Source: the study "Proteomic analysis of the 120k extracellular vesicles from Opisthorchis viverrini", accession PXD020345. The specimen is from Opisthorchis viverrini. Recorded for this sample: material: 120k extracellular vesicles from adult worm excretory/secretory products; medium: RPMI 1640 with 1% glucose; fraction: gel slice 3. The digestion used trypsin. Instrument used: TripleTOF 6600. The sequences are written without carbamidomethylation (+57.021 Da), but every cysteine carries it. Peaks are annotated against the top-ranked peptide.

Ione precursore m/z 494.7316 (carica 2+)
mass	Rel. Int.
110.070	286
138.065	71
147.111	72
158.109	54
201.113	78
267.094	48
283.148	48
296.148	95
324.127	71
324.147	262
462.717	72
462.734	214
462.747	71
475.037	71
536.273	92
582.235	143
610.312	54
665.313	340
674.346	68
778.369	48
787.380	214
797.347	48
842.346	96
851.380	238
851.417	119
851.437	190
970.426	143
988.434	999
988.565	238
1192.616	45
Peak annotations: {"110.070": "immonium H", "147.111": "y1", "296.148": "a2", "324.147": "b2", "536.273": "y4", "582.235": "b4", "665.313": "y5", "842.346": "b6", "851.380": "y6"}
Best match: HWEEM[Oxidation]IK, high
Modified residues: oxidation on M5
Molecular formula: C44H65N11O13S
Share of listed intensity explained: 35%
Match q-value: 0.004
Protein match: C2 domain-containing protein (T265_03149, A0A075A497)
Organism: Opisthorchis viverrini
Residues the ladder does not order: M5-I6